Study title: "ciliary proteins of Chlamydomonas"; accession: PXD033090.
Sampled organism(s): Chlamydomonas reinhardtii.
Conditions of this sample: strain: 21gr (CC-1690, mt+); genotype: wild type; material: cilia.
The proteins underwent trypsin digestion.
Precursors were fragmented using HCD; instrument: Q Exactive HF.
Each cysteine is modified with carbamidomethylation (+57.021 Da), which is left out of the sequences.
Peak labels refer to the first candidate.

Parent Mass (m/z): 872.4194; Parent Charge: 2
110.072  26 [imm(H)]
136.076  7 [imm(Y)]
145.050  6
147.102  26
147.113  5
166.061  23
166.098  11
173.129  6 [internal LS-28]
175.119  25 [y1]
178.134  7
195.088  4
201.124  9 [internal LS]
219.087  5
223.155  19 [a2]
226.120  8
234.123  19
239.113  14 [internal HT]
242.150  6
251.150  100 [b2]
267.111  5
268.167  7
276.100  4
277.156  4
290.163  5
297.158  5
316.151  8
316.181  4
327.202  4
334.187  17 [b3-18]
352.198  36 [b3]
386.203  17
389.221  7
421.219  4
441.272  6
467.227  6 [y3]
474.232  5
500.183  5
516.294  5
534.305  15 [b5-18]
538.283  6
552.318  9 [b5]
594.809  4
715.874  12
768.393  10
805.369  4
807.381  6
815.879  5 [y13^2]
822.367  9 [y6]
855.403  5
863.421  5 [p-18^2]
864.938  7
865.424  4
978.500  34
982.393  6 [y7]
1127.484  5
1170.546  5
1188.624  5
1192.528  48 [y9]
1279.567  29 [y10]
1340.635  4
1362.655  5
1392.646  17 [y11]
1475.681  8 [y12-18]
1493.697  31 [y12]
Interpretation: LHTLSPLCPEEYER - strong, 90%
Modified residues: only the fixed ones; Precursor error: -3.2 ppm; Share of listed intensity explained: 57%; Bond coverage: 9 of 13; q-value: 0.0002; From protein: Cilia- and flagella-associated protein 69 ARM repeats domain-containing protein (CHLRE_03g168200v5, A0A2K3DWV9); Precursor neutral mass: 1742.824 Da; Residues the ladder does not order: P6-L7, P9-E11, Y12-E13